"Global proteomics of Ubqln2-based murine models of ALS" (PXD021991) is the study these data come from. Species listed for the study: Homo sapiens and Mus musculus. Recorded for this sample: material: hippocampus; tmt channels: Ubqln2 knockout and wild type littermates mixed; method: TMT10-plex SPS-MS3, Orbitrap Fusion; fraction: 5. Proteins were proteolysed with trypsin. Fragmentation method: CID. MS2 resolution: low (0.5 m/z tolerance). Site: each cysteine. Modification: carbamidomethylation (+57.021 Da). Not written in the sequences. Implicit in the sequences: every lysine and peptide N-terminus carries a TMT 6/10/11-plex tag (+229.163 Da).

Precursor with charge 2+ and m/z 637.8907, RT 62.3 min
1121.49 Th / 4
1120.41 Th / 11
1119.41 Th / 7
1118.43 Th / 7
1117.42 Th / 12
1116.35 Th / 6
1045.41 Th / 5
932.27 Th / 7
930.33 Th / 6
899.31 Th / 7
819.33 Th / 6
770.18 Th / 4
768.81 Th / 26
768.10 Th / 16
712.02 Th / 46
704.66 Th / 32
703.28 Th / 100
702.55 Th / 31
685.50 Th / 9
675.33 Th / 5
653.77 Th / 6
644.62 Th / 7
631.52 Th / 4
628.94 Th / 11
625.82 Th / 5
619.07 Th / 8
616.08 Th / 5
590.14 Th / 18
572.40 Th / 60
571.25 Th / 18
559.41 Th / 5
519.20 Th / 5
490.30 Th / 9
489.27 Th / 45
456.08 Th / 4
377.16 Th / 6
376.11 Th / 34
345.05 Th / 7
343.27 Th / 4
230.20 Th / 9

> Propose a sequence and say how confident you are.
DSSALPVK, probability 0.98

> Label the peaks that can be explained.
376.11 → y1
572.40 → y3
685.50 → y4
343.27 → y4^2+
930.33 → y7
345.05 → b1
519.20 → b3
590.14 → b4
703.28 → b5
899.31 → b7
675.33 → a5
628.94 → precursor-H2O^2+
377.16 → y1 isotope

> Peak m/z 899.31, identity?
m/z 899.31 corresponds to b7, i.e. the first 7 residues (DSSALPV), charge 1+.

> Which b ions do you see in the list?
b1, b3, b4, b5 and b7.

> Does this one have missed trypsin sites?
No.

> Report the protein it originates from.
DmX-like protein 2 (Dmxl2, Q8BPN8, Mus musculus), residues 2601 to 2608.